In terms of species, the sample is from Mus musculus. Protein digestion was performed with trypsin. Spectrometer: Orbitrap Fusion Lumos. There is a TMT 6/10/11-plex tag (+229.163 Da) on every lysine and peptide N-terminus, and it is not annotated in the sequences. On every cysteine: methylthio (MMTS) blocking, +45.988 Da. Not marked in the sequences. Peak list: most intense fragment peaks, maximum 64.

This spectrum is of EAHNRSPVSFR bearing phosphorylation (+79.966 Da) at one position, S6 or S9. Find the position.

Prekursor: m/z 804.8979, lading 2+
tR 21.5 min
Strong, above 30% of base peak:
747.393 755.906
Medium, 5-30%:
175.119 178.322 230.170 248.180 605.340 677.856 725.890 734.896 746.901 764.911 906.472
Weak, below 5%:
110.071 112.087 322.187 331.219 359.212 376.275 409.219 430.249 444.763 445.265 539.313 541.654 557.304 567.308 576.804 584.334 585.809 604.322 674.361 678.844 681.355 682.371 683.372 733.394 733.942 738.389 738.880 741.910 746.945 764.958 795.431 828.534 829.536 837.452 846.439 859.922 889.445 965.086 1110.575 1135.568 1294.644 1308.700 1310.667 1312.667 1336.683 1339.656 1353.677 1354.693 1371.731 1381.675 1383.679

Compatible with y3 at 409.219 and y5 at 605.340: S6. Not compatible: S9. The location is S6: EAHNRS[+79.9663]PVSFR.

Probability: 99%
Fragment matches:
- 110.071: H immonium
- 112.087: R-NH3 immonium
- 175.119: y1
- 230.170: intact tag
- 322.187: y2
- 331.219: a1
- 359.212: b1
- 409.219: y3
- 430.249: b2
- 539.313: a3
- 567.308: b3
- 576.804: y10-H3PO4++
- 605.340: y5
- 674.361: y6-H3PO4
- 681.355: b4
- 755.906: precursor-H3PO4++
- 837.452: b5
- 906.472: b6-H3PO4
- 1336.683: b10-H3PO4